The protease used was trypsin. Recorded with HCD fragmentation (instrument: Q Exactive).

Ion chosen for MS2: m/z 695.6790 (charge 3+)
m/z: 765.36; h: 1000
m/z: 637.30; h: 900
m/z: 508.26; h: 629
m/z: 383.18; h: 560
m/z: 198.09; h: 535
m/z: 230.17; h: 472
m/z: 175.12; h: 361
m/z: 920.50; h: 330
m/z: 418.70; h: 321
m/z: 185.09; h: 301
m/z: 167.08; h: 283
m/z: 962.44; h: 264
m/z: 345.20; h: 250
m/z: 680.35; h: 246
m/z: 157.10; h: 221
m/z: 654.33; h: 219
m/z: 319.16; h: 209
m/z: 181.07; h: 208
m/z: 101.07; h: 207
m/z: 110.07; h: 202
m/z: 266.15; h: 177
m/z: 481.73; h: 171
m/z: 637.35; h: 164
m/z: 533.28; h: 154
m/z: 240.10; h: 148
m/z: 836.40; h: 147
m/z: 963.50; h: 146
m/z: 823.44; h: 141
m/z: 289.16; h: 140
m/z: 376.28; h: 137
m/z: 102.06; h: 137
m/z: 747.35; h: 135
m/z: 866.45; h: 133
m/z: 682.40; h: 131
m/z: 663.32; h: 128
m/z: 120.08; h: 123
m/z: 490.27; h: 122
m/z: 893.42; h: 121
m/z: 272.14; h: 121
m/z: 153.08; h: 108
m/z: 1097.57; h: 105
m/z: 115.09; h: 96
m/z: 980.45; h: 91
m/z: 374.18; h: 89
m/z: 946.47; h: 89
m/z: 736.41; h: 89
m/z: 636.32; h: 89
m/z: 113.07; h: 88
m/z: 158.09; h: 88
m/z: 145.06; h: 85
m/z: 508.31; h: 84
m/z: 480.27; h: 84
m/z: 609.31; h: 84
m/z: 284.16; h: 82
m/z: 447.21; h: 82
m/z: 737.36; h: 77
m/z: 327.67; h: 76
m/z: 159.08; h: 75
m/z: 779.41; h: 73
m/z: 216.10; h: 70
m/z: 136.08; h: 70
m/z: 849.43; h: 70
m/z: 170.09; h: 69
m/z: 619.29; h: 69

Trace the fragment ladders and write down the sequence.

At charge 3+, a precursor m/z of 695.6790 gives a neutral mass of 2084.015 Da.

Start at 19.018 (water plus a proton) and follow the y series from the C-terminus:
y1 175.12: +156.10 = R
y2 289.16: +114.04 = N
y4 533.28: +244.12 = a gap that could be F + P, or L/I + M
y5 680.35: +147.07 = F
y6 779.41: +99.06 = V
y7 866.45: +87.04 = S
y8 963.50: +97.05 = P
Spacing between the final y ion and MH+: 1121.52 = a gap, not read here

b series, read from the N-terminus, beginning at a proton (1.007):
b1 345.20: +344.19 = D with the terminal +229.16
b2 508.26: +163.06 = Y
b3 637.30: +129.04 = E
b4 765.36: +128.06 = Q
b5 836.40: +71.04 = A
b6 893.42: +57.02 = G
b7 980.45: +87.03 = S

From b 980.45, y 963.50 and the neutral mass: 142.08 = a gap consistent with A + A

Together the steps give (+229.16)-DYEQAGS{142.08}PSVF{244.12}NR, with each open stretch written as its mass.

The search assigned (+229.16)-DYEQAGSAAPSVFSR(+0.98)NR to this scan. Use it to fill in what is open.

142.08 = AA (calculated 142.074)
244.12 = SR(+0.98) (calculated 244.117)
The whole peptide comes to 2084.013 Da, against 2084.015 measured.

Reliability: 0.90
Fragment annotation: 101.07 (immonium Q) | 102.06 (immonium E) | 120.08 (immonium F) | 136.08 (immonium Y) | 145.06 (int(GS)) | 157.10 (int(PS-CO)) | 158.09 (y1-NH3) | 159.08 (int(SA)) | 167.08 (int(PS-H2O)) | 175.12 (y1) | 185.09 (int(PS)) | 198.09 (int(AGS-H2O)) | 216.10 (int(AGS)) | 230.17 (cleaved tag) | 266.15 (int(PSV-H2O)) | 272.14 (y2-NH3) | 284.16 (int(PSV)) | 289.16 (y2) | 345.20 (b1) | 480.27 (a2) | 508.26 (b2) | 533.28 (y4) | 609.31 (a3) | 619.29 (b3-H2O) | 637.30 (b3) | 663.32 (y5-NH3) | 680.35 (y5) | 737.36 (a4) | 747.35 (b4-H2O) | 765.36 (b4) | 779.41 (y6) | 836.40 (b5) | 849.43 (y7-NH3) | 866.45 (y7) | 893.42 (b6) | 946.47 (y8-NH3) | 962.44 (b7-H2O) | 963.50 (y8) | 980.45 (b7)